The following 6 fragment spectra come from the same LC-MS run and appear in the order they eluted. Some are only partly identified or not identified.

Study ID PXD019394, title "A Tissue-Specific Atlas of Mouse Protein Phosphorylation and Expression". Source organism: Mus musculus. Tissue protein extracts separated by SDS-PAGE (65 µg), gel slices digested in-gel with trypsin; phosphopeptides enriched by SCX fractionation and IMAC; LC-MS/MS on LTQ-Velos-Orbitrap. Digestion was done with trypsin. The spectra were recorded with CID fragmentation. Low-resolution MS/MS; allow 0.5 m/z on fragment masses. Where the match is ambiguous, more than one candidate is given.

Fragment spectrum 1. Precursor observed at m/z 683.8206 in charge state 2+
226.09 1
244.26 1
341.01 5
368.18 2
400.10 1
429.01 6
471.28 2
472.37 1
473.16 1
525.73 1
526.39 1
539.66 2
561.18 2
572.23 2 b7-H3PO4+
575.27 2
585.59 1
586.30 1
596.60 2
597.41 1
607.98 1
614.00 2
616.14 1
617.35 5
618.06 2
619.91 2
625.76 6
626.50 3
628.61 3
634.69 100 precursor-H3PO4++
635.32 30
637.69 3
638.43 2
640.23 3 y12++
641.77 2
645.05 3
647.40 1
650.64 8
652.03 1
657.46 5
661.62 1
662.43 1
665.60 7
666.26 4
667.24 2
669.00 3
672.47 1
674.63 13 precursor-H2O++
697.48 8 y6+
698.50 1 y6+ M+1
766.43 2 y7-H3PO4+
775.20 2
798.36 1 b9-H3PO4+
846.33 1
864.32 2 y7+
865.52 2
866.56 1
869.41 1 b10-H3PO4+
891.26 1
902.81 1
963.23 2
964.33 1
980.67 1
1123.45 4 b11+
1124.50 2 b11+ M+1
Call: SSASAVS(+79.97)PEARPK 99%
Monoisotopic mass: 1365.6290 Da; Matched intensity: 49%; Backbone bonds with an ion: 4 of 12; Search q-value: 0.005; Protein match: EZH inhibitory protein (Ezhip, B1B0V2); Species: Mus musculus; Measured neutral mass: 1365.627 Da

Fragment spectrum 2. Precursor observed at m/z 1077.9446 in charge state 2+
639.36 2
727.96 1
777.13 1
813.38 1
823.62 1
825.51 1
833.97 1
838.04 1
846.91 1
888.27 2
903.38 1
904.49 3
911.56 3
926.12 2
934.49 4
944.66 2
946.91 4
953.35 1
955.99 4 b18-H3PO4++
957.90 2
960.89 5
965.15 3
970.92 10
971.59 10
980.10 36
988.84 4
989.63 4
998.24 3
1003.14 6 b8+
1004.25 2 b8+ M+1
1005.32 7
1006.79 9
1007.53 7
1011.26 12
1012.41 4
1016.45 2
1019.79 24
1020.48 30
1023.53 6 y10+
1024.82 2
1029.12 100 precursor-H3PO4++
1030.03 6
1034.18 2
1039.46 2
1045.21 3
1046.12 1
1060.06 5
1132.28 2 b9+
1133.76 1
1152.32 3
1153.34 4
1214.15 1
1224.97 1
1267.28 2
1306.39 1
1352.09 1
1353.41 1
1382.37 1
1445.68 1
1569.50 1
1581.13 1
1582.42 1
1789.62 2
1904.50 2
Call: HLS(+79.97)STS(+79.97)DDEPLSSVNHAAK 30%; HLS(+79.97)S(+79.97)TSDDEPLSSVNHAAK 20%; HLSS(+79.97)TS(+79.97)DDEPLSSVNHAAK 20%; HLS(+79.97)ST(+79.97)SDDEPLSSVNHAAK 15%
The peaks do not settle the modification site.
Protein match: Cap-specific mRNA (nucleoside-2'-O-)-methyltransferase 1 (Cmtr1, Q9DBC3); Species: Mus musculus; Measured neutral mass: 2153.875 Da

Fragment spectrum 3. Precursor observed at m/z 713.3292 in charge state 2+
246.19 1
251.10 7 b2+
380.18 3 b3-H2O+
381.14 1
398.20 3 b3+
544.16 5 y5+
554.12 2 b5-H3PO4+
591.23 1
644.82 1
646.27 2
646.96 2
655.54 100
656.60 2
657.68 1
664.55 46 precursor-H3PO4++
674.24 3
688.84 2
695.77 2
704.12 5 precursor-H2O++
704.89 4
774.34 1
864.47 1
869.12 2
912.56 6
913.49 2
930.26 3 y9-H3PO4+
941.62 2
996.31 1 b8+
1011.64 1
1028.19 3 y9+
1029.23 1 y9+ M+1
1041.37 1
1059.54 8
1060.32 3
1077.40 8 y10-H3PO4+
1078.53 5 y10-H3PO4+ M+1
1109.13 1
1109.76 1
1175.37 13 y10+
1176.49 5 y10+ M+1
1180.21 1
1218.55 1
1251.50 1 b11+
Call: HLFSS(+79.97)TENLAAR 80%; HLFS(+79.97)STENLAAR 15%
The peaks do not settle the modification site.
Protein match: Rab11 family-interacting protein 1 (Rab11fip1, Q9D620); Species: Mus musculus; Measured neutral mass: 1424.644 Da

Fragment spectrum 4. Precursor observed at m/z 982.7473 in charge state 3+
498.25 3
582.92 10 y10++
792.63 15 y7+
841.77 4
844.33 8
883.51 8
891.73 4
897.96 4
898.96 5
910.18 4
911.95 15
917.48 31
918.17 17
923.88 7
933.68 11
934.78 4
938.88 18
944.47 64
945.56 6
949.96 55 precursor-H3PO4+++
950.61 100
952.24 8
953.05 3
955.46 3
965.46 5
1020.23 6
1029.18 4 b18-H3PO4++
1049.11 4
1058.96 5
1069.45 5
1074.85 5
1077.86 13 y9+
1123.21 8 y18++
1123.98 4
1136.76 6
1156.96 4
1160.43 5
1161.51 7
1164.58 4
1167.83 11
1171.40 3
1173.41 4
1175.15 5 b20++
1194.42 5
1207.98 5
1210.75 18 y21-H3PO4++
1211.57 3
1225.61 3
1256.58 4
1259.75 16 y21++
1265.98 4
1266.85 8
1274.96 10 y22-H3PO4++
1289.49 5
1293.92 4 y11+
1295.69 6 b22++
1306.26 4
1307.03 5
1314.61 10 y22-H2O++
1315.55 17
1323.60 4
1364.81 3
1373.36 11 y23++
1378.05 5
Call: NSVQSGES(+79.97)DS(+79.97)DEEEESREPPIKLPK 50%; NSVQS(+79.97)GESDS(+79.97)DEEEESREPPIKLPK 20%; NSVQS(+79.97)GES(+79.97)DSDEEEESREPPIKLPK 20%
The peaks do not settle the modification site.
Protein match: E3 ubiquitin-protein ligase MYCBP2 (Mycbp2, Q7TPH6); Species: Mus musculus; Measured neutral mass: 2945.220 Da

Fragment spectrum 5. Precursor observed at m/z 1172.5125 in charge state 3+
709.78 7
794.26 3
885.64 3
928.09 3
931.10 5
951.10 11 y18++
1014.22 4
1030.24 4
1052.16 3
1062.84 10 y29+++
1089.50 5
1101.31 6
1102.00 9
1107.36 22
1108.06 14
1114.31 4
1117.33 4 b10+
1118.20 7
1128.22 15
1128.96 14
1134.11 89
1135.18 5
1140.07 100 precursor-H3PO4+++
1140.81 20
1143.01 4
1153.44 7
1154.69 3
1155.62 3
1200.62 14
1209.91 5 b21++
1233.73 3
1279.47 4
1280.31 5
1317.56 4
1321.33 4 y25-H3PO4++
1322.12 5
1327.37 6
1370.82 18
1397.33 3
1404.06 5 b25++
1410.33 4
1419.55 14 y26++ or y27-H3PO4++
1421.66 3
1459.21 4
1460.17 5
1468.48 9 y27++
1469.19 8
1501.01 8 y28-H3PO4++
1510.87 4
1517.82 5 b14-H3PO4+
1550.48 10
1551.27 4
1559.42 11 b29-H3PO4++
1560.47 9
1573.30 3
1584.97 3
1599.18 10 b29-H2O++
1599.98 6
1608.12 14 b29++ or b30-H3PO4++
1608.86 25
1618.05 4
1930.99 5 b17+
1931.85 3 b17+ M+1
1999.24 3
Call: SQDSYPVSPRPFSS(+79.97)PSMS(+79.97)PSHGMSIHSLAPGK 20%; SQDSYPVSPRPFSS(+79.97)PSMSPS(+79.97)HGMSIHSLAPGK 10%; SQDSYPVS(+79.97)PRPFSSPSMS(+79.97)PSHGMSIHSLAPGK 10%; SQDSYPVS(+79.97)PRPFSSPSMSPS(+79.97)HGMSIHSLAPGK 5%
The peaks do not settle the modification site.
Measured neutral mass: 3514.516 Da

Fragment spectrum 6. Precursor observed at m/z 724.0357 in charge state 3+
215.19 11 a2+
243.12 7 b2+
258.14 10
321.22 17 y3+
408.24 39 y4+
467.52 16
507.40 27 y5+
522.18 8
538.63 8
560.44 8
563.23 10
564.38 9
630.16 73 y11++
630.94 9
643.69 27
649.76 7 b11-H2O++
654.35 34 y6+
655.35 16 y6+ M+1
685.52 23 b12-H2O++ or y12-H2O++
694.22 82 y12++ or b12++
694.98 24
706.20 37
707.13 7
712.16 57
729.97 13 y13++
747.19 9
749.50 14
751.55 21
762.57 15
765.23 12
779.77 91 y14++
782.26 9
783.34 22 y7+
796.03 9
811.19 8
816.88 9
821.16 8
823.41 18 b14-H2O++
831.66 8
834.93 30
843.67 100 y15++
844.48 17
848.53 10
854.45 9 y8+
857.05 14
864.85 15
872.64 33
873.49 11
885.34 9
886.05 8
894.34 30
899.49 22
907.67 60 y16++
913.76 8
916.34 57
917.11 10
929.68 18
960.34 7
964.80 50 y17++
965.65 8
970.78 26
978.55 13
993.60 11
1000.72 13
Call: ELLEQVAEFEKAEFVSSSK 99%
Monoisotopic mass: 2169.0841 Da; Matched intensity: 49%; Backbone bonds with an ion: 12 of 18; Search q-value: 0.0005; Protein match: Leucine zipper transcription factor-like protein 1 (Lztfl1, Q9JHQ5); Species: Mus musculus; Measured neutral mass: 2169.085 Da